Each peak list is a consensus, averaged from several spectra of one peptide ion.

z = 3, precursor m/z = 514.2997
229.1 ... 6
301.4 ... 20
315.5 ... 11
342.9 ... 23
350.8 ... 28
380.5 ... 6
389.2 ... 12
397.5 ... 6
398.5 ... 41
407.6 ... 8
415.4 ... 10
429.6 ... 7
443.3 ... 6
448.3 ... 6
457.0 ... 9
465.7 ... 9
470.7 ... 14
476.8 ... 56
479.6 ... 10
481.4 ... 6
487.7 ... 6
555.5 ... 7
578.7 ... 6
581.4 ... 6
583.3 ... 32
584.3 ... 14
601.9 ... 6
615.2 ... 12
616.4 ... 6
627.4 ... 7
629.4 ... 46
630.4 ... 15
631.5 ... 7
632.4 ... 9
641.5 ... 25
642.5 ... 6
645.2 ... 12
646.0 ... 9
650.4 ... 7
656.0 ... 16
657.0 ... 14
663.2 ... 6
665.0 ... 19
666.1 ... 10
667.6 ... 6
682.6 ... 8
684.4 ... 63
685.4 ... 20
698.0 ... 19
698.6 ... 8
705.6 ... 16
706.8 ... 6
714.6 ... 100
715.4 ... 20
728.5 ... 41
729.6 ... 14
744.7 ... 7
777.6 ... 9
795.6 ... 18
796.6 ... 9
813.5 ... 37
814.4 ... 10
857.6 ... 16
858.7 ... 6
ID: LVRFLVETGEHIK [very strong]
PTMs: none
Chemical formula: C71H117N19O19
Theoretical neutral mass: 1539.8773 Da
Share of listed intensity explained: 60%
Backbone bonds with an ion: 8 of 12
From protein: Acetyl-CoA carboxylase (cut6, P78820)
Taxon: Schizosaccharomyces pombe
Ion assignments: b(5)++ 315.5, y(6)++ 342.9, y(8)++ 457.0, y(12)+++ 476.8, y(5)+ 583.3, y(5)+ iso1 584.3, b(5)+ 629.4, b(5)+ iso1 630.4, b(11)-H2O++ 632.4, b(11)++ 641.5, y(11)-H2O++ 656.0, y(11)++ 665.0, y(6)+ 684.4, y(6)+ iso1 685.4, b(12)++ 698.0, y(12)-H2O++ 705.6, y(12)++ 714.6, b(6)+ 728.5, b(6)+ iso1 729.6, y(7)+ 813.5, y(7)+ iso1 814.4, b(7)+ 857.6, b(7)+ iso1 858.7

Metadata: Material from Schizosaccharomyces pombe was analysed. MS2 fragmentation method: CID. Fragment masses are of low resolution, good to about 0.5 m/z.